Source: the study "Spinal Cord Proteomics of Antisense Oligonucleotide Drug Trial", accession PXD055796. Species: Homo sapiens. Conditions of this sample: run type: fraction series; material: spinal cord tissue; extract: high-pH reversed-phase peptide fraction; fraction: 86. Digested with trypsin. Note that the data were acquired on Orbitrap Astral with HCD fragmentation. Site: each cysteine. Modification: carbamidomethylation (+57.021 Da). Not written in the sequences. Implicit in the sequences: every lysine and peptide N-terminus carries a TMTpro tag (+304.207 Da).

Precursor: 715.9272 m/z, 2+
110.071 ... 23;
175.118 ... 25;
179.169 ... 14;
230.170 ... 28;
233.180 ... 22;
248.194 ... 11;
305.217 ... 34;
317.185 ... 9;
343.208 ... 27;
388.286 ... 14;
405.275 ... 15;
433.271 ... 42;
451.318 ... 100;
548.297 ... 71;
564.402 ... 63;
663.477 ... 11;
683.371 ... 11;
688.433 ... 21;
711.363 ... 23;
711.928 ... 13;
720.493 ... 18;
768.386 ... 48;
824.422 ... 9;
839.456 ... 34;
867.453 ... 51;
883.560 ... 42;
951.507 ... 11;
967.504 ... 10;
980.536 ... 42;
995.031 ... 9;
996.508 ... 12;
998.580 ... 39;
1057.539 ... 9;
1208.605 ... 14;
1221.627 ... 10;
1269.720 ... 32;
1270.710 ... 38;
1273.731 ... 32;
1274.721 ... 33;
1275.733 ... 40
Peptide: QDYGVLK
Posterior probability: 99%
Could also be: n/a
PTMs: only the fixed ones
Monoisotopic mass: 1429.8426 Da
Bond coverage: 6 of 6
Taxon: Homo sapiens
Precursor neutral mass: 1429.840 Da
Specificity: one end was not made by the enzyme
Peak identities: 305.217: whole tag, 405.275: a1, 433.271: b1, 451.318: y1, 548.297: b2, 564.402: y2, 663.477: y3, 683.371: a3, 711.363: b3, 720.493: y4, 768.386: b4, 839.456: a5, 867.453: b5, 883.560: y5, 980.536: b6, 998.580: y6